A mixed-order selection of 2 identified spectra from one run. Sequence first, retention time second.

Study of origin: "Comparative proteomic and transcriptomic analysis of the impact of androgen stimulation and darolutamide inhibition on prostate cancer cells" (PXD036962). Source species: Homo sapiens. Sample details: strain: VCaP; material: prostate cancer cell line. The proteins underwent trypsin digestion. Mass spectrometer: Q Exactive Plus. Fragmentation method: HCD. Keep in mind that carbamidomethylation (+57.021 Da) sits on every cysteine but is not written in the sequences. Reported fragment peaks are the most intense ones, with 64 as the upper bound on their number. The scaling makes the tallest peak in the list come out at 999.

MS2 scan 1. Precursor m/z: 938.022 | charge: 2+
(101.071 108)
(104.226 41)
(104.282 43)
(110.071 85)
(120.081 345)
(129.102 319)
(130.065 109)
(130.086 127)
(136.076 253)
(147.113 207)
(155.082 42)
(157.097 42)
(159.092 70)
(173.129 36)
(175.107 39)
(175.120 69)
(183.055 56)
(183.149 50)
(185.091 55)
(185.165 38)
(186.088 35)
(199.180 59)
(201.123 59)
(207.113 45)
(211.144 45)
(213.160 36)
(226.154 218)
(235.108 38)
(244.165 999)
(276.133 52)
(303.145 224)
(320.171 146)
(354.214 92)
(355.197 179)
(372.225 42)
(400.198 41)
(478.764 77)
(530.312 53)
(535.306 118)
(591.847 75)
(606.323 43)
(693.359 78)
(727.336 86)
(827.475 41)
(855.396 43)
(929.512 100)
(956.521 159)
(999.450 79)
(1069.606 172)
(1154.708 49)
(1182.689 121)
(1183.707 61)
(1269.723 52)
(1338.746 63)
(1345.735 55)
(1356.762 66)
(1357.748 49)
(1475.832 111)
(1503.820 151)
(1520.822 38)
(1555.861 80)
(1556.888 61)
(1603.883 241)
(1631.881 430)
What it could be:
#1 YRPLPSLELISSFQPK - firm, 99%
Interpreted peaks:
(101.071 108) Imm-Q
(104.226 41) none
(104.282 43) none
(110.071 85) none
(120.081 345) Imm-F
(129.102 319) y1-H2O+
(130.065 109) none
(130.086 127) y1-NH3+
(136.076 253) Imm-Y
(147.113 207) y1+
(155.082 42) none
(157.097 42) int. PS-CO
(159.092 70) none
(173.129 36) int. SL-CO
(175.107 39) none
(175.120 69) none
(183.055 56) none
(183.149 50) int. PL-CO
(185.091 55) int. PS
(185.165 38) none
(186.088 35) none
(199.180 59) none
(201.123 59) int. SL
(207.113 45) int. SF-CO
(211.144 45) int. PL
(213.160 36) none
(226.154 218) y2-H2O+
(235.108 38) int. SF
(244.165 999) y2+
(276.133 52) int. FQ
(303.145 224) b2-NH3+
(320.171 146) b2+
(354.214 92) y3-H2O+
(355.197 179) y3-NH3+
(372.225 42) y3+
(400.198 41) b3-NH3+
(478.764 77) b8++
(530.312 53) b4+
(535.306 118) b9++
(591.847 75) b10++
(606.323 43) y5+
(693.359 78) y6+
(727.336 86) none
(827.475 41) b7+
(855.396 43) none
(929.512 100) prec-NH3++
(956.521 159) b8+
(999.450 79) none
(1069.606 172) b9+
(1154.708 49) none
(1182.689 121) b10+
(1183.707 61) none
(1269.723 52) b11+
(1338.746 63) b12-H2O+
(1345.735 55) y12+
(1356.762 66) b12+
(1357.748 49) none
(1475.832 111) a13+
(1503.820 151) b13+
(1520.822 38) none
(1555.861 80) y14+
(1556.888 61) none
(1603.883 241) a14+
(1631.881 430) b14+
Recorded at 80.6 min

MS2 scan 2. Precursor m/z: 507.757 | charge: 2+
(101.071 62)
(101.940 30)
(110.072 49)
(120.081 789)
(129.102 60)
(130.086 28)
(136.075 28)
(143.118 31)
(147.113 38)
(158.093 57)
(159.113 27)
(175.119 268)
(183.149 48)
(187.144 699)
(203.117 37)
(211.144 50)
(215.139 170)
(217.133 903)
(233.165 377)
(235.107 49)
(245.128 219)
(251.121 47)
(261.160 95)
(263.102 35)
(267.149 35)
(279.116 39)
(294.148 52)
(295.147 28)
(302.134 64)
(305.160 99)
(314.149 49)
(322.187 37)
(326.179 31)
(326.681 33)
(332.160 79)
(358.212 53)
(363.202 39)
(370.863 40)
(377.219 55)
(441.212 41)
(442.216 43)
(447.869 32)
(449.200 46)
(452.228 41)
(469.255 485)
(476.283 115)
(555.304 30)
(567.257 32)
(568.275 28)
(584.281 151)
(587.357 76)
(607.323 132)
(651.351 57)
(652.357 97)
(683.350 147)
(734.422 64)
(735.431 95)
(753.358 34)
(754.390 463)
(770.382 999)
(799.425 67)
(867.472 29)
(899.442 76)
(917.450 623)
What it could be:
#1 PFSVDFFR - firm, 99%
Interpreted peaks:
(101.071 62) none
(101.940 30) none
(110.072 49) none
(120.081 789) Imm-F
(129.102 60) none
(130.086 28) none
(136.075 28) none
(143.118 31) none
(147.113 38) none
(158.093 57) y1-NH3+
(159.113 27) none
(175.119 268) y1+
(183.149 48) none
(187.144 699) none
(203.117 37) none
(211.144 50) none
(215.139 170) none
(217.133 903) a2+
(233.165 377) none
(235.107 49) int. FS
(245.128 219) b2+
(251.121 47) none
(261.160 95) none
(263.102 35) int. DF
(267.149 35) none
(279.116 39) none
(294.148 52) none
(295.147 28) none
(302.134 64) int. SVD
(305.160 99) y2-NH3+
(314.149 49) b3-H2O+
(322.187 37) y2+
(326.179 31) none
(326.681 33) none
(332.160 79) b3+
(358.212 53) none
(363.202 39) none
(370.863 40) none
(377.219 55) none
(441.212 41) none
(442.216 43) none
(447.869 32) none
(449.200 46) int. FSVD
(452.228 41) y3-NH3+
(469.255 485) y3+
(476.283 115) none
(555.304 30) none
(567.257 32) y4-NH3+
(568.275 28) none
(584.281 151) y4+
(587.357 76) none
(607.323 132) none
(651.351 57) none
(652.357 97) none
(683.350 147) y5+
(734.422 64) none
(735.431 95) none
(753.358 34) y6-NH3+
(754.390 463) none
(770.382 999) y6+
(799.425 67) none
(867.472 29) none
(899.442 76) y7-H2O+
(917.450 623) y7+
Recorded at 77.4 min